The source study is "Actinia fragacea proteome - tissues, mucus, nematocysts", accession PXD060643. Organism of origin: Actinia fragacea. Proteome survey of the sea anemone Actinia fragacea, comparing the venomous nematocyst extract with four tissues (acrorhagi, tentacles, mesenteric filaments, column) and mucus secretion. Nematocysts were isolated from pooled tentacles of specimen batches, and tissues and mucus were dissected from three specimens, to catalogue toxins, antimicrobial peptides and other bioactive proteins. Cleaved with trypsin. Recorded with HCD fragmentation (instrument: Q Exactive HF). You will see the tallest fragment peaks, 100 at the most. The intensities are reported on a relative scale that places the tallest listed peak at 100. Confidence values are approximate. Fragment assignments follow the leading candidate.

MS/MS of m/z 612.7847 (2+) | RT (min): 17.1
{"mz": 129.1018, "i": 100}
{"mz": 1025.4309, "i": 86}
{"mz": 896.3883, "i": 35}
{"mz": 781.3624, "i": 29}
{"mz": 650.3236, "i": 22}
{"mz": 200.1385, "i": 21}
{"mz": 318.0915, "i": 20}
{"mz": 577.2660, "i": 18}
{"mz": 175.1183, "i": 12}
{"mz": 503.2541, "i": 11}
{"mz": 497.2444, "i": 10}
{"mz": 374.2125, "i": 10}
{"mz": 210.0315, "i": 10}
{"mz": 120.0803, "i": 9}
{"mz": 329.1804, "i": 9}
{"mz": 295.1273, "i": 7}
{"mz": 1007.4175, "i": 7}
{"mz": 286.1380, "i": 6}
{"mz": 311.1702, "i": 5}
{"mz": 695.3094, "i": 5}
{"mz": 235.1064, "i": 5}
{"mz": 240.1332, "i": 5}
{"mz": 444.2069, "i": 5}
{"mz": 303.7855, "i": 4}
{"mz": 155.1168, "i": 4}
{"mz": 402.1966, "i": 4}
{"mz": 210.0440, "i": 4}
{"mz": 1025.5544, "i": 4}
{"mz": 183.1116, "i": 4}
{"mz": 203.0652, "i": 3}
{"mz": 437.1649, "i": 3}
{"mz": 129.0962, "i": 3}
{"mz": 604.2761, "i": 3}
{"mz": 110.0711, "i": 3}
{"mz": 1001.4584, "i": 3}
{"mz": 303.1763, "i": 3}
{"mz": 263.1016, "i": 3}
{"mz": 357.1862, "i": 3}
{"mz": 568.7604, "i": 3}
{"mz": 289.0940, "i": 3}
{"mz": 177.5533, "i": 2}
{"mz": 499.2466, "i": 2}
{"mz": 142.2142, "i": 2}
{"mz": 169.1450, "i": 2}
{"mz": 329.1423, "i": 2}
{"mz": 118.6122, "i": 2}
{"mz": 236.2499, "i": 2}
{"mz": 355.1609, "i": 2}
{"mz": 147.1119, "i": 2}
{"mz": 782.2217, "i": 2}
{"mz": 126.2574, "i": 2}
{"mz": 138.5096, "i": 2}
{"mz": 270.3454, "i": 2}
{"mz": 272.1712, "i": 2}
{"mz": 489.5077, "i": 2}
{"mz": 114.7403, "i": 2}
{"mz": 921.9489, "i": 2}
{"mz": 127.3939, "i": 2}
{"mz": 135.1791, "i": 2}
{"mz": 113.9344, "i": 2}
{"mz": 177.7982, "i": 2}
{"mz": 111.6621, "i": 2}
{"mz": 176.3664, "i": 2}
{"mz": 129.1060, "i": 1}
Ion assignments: immonium F at 120.0803, y1 at 175.1183, b2-NH3 at 183.1116, b2 at 200.1385, y2 at 303.1763, b3-H2O at 311.1702, EAQ internal at 329.1423, b3 at 329.1804, y3-NH3 at 357.1862, y3 at 374.2125, b4 at 444.2069, y4 at 503.2541, y9++ at 577.2660, precursor-NH3++ at 604.2761, y5 at 650.3236, y6 at 781.3624, y7 at 896.3883, y8-H2O at 1007.4175, y8 at 1025.4309
Peptide: AKEDMFEAQR
Confidence: confident
Modifications: none | Calculated mass: 1223.5605 Da | Intensity explained: 53%